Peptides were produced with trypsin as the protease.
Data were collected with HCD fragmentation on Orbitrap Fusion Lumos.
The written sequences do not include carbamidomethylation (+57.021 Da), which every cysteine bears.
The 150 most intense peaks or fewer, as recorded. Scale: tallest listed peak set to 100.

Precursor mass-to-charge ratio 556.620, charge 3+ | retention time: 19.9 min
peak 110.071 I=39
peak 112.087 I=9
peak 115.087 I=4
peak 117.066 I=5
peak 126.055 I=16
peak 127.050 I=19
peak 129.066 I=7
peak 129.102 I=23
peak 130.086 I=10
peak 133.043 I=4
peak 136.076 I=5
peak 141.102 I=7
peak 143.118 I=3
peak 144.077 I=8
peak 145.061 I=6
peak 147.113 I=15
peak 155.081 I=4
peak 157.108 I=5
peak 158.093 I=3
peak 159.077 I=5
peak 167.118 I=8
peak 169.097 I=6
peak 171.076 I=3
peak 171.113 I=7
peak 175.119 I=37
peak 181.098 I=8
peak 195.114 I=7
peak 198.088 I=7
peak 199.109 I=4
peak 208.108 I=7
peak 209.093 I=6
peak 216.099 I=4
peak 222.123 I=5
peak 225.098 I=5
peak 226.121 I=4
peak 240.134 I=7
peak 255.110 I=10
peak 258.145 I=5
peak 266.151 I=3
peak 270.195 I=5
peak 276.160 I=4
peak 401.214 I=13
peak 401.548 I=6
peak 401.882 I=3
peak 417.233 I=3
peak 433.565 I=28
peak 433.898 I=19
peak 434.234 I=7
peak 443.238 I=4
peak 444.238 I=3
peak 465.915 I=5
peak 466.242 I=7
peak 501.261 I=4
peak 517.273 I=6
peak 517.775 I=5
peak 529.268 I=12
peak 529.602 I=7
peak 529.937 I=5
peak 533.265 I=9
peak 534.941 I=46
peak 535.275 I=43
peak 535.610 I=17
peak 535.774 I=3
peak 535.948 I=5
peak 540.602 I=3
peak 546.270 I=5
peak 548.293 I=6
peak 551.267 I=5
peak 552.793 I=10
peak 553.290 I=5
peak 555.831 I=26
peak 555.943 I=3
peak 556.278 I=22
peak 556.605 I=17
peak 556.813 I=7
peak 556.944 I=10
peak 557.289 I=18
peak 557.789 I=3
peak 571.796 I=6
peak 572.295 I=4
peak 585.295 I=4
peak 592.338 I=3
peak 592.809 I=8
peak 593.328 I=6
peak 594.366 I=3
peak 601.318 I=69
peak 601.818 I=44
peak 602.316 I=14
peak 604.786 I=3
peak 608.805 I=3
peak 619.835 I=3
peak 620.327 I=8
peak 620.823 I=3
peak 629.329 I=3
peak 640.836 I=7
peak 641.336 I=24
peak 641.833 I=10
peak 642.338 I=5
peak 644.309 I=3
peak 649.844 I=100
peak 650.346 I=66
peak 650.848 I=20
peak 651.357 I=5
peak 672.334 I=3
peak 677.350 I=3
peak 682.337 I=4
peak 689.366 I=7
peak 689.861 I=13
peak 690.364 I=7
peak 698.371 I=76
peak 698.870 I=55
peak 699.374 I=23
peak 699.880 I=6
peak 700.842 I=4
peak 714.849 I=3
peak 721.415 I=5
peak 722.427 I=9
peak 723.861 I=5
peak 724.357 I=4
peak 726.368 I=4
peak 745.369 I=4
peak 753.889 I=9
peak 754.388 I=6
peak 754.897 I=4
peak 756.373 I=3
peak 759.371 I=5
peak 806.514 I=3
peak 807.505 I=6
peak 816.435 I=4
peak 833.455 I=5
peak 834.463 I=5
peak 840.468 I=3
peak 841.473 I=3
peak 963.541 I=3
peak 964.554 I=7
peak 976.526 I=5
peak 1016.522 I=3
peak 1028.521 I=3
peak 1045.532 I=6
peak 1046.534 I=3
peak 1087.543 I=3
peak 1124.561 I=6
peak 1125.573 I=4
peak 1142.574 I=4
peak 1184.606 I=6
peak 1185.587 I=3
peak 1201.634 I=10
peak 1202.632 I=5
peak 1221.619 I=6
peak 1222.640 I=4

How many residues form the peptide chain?
Its length is 16 residues.

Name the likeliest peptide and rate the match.
GSQPPPAAESQSSLRR
Estimated confidence: 0.99

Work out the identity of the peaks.
112.087 [imm(R-NH3)], 117.066 [a2], 127.050 [b2-H2O], 141.102 [int. PA-CO], 145.061 [b2], 157.108 [y1-H2O], 158.093 [y1-NH3], 167.118 [int. PP-CO], 169.097 [int. PA], 175.119 [y1], 195.114 [int. PP], 198.088 [int. SQ-H2O], 216.099 [int. SQ], 226.121 [int. QP], 240.134 [int. PAA], 255.110 [b3-H2O], 266.151 [int. PPA], 270.195 [int. LR], 417.233 [y7^2], 465.915 [y13^3], 517.273 [y9^2], 517.775 [y9^2 13C], 546.270 [b6-H2O], 552.793 [y10^2], 553.290 [y10^2 13C], 592.809 [y11-NH3^2], 601.318 [y11^2], 601.818 [y11^2 13C], 602.316 [y11^2 13C2], 640.836 [y12-H2O^2], 641.336 [y12-NH3^2], 641.833 [y12-NH3^2 13C], 642.338 [y12-NH3^2 13C2], 649.844 [y12^2], 650.346 [y12^2 13C], 650.848 [y12^2 13C2], 689.366 [y13-H2O^2], 689.861 [y13-NH3^2], 690.364 [y13-NH3^2 13C], 698.371 [y13^2], 698.870 [y13^2 13C], 699.374 [y13^2 13C2], 699.880 [y13^2 13C3], 753.889 [y14-NH3^2], 754.388 [y14-NH3^2 13C], 816.435 [y7-NH3], 833.455 [y7], 834.463 [y7 13C], 1016.522 [y9-NH3], 1087.543 [y10-NH3], 1184.606 [y11-NH3], 1201.634 [y11], 1202.632 [y11 13C]